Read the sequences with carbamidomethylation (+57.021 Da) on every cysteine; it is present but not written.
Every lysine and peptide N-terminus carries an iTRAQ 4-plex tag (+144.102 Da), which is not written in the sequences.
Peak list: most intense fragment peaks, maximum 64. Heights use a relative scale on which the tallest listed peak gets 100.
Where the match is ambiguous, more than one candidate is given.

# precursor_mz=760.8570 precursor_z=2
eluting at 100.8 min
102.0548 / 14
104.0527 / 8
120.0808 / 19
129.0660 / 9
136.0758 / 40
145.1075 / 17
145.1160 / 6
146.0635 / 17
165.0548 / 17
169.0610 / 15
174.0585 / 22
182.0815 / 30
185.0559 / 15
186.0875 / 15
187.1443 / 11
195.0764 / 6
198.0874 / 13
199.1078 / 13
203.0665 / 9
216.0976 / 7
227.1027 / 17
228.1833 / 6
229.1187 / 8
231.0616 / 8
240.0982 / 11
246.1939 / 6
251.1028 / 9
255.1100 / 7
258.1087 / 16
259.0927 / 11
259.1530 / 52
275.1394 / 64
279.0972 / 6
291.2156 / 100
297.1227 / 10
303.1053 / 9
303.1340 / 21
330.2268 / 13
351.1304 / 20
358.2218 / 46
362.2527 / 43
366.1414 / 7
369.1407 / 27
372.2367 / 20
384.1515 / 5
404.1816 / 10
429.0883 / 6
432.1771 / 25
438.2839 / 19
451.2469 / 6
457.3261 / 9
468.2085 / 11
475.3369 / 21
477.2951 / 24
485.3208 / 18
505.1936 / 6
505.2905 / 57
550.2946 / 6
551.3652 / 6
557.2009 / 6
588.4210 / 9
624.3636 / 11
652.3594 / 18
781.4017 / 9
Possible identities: {"NVFFENTIDDY": "99%"}
Intensity explained: 30%; Cleavages seen: 6 of 10; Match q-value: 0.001; Source protein: Protein SCAI (SCAI, Q8N9R8); Location: 596-606; Protein's organism: Homo sapiens; Residues the ladder does not order: N6-D10
Interpreted peaks: b3 at 505.29, b1 at 259.15, b2 at 358.22, immonium Y at 136.08, y1 at 182.08, a3 at 477.30, immonium F at 120.08, b4 at 652.36, immonium E at 102.05, a2 at 330.23, a4 at 624.36, b5 at 781.40, y2-18 at 279.10

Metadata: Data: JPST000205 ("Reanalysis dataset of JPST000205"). Source species: Homo sapiens. iTRAQ 4-plex labelled peptides from HCT116 clones, SCX fractionation, reversed-phase LC-MS/MS on LTQ Orbitrap Velos with HCD (and CID) fragmentation. Sample details: strain: HCT116; material: cells; health: colorectal cancer; itraq mix: metastatic clone (116, 117) vs non-metastatic parent clone (114, 115). The peptides result from digestion with trypsin. Tandem mass spectra were obtained on LTQ Orbitrap Velos.